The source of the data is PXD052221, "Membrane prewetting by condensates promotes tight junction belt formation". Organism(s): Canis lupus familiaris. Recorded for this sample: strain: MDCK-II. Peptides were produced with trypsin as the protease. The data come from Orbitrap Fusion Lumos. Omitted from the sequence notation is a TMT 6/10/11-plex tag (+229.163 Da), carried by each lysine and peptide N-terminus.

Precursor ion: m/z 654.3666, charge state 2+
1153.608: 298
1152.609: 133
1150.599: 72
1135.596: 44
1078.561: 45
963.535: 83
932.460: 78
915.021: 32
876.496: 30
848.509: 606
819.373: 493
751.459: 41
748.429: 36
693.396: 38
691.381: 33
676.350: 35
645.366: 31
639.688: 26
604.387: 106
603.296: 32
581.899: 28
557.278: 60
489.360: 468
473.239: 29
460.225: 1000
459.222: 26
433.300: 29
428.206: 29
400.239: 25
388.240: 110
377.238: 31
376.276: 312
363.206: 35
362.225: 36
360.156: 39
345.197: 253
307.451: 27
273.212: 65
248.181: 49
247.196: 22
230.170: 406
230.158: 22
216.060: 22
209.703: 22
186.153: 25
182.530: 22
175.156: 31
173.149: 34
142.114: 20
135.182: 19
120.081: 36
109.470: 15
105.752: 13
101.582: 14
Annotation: y1 +K 376.276, y2 +I 489.360, y3 +D 604.387, y4 +F 751.459, y5 +P 848.509, y6 +D 963.535, b1 +D 345.197, b2 +D 460.225, b3 +P 557.278, b5 +FD 819.373, b6 +I 932.460, precursor-H2O(2+) 645.366, int DPF 360.156, int PFDI 473.239, imm F 120.081, cleaved tag 230.170
Putative IDs:
1. DDPFDIK (prob. 99%)
Formula: C54[13C]8H96N10[15N]2O18; Theoretical neutral mass: 1306.7175 Da; Share of listed intensity explained: 71%; Taxon: Canis lupus; Observed mass: 1306.719 Da